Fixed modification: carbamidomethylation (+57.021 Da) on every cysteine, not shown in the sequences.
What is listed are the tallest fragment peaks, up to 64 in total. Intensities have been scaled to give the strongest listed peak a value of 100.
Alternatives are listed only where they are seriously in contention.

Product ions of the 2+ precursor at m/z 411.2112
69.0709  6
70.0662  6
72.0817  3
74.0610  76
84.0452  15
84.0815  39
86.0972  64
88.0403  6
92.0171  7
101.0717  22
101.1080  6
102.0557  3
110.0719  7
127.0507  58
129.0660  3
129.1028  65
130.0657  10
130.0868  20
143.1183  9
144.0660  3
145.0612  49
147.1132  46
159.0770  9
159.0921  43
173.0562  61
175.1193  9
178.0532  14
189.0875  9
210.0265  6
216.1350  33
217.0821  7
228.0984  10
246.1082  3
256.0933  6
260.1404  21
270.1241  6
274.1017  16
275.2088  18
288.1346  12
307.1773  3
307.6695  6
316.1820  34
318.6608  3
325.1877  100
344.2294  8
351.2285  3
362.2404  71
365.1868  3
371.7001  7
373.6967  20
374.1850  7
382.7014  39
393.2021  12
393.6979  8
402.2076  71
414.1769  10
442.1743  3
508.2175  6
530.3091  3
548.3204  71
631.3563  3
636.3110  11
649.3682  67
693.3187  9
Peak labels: 147.1132 y1 +K | 275.2088 y2 +K | 362.2404 y3 +S | 548.3204 y4 +W | 649.3682 y5 +T | 325.1877 y5(2+) | 382.7014 y6(2+) +D | 173.0562 b2 +GD | 274.1017 b3 +T | 129.1028 y1-18 | 130.0868 y1-17 | 344.2294 y3-18 | 530.3091 y4-18 | 631.3563 y5-18 | 316.1820 y5-18(2+) | 373.6967 y6-18(2+) | 374.1850 y6-17(2+) | 256.0933 b3-18 | 442.1743 b4-18 | 145.0612 a2 | 246.1082 a3 | 402.2076 prec-18(2+) | 189.0875 internal DT-28 | 216.1350 internal SK | 217.0821 internal DT | 260.1404 internal TW-28 | 270.1241 internal TW-18 | 288.1346 internal TW | 74.0610 Imm-T | 84.0815 Imm-K-17 | 88.0403 Imm-D | 101.1080 Imm-K | 159.0921 Imm-W
Top candidate: GDTWSKK, probability 0.99
Monoisotopic mass: 820.4079 Da | Error: -0.1 ppm | Bond coverage: 6 of 6 | Measured neutral mass: 820.408 Da | Order not shown by the fragments: none

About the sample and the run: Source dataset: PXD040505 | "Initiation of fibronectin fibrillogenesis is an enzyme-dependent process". The biological material was derived from Homo sapiens. Proteins were digested with trypsin. The peptide ions were fragmented by HCD.